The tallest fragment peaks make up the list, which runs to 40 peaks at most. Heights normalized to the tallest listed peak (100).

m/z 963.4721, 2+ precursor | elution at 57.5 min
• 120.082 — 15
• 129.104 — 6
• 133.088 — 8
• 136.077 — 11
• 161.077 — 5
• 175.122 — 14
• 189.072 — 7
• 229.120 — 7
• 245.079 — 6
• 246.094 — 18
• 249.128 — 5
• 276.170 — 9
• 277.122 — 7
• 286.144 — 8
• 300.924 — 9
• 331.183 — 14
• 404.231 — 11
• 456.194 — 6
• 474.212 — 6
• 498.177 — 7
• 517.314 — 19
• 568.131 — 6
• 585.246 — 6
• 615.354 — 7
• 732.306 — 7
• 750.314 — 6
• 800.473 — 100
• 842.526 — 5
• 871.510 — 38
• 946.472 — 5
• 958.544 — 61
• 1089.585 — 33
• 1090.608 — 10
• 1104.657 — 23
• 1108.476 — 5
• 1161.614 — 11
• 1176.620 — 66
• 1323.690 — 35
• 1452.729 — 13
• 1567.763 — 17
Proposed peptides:
#1 GMGLDEFSMSAPSVLQTR (confident)
Elemental formula: C81H132N22O28S2
Calculated mass: 1924.9023 Da
Mass error: +14.2 ppm
Share of listed intensity explained: 79%
Bonds covered: 14 of 17
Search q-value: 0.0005
Cleavage: one end was not made by the enzyme
Interpreted peaks:
• 120.082 — 15 [F immonium]
• 129.104 — 6 [unknown]
• 133.088 — 8 [unknown]
• 136.077 — 11 [unknown]
• 161.077 — 5 [a2]
• 175.122 — 14 [y1]
• 189.072 — 7 [b2]
• 229.120 — 7 [int LD]
• 245.079 — 6 [int DE]
• 246.094 — 18 [b3]
• 249.128 — 5 [int EF-28]
• 276.170 — 9 [y2]
• 277.122 — 7 [int EF]
• 286.144 — 8 [int GLD]
• 300.924 — 9 [unknown]
• 331.183 — 14 [unknown]
• 404.231 — 11 [y3]
• 456.194 — 6 [b5-18]
• 474.212 — 6 [b5]
• 498.177 — 7 [unknown]
• 517.314 — 19 [y4]
• 568.131 — 6 [unknown]
• 585.246 — 6 [b6-18]
• 615.354 — 7 [unknown]
• 732.306 — 7 [b7-18]
• 750.314 — 6 [unknown]
• 800.473 — 100 [y7]
• 842.526 — 5 [unknown]
• 871.510 — 38 [y8]
• 946.472 — 5 [unknown]
• 958.544 — 61 [y9]
• 1089.585 — 33 [y10]
• 1090.608 — 10 [unknown]
• 1104.657 — 23 [unknown]
• 1108.476 — 5 [unknown]
• 1161.614 — 11 [unknown]
• 1176.620 — 66 [y11]
• 1323.690 — 35 [y12]
• 1452.729 — 13 [y13]
• 1567.763 — 17 [y14]

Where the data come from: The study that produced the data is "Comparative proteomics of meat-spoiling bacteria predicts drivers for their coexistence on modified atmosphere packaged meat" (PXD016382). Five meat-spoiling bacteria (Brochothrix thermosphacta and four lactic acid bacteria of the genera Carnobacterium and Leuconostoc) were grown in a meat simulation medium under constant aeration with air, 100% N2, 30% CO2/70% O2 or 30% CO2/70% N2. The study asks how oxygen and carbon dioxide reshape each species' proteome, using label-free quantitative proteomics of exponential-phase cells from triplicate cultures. Recorded for this sample: material: bacterial cells; medium: meat simulation medium; time: exponential growth phase. Cleaved with trypsin. Fragmentation by HCD; spectra measured on Q Exactive HF-X.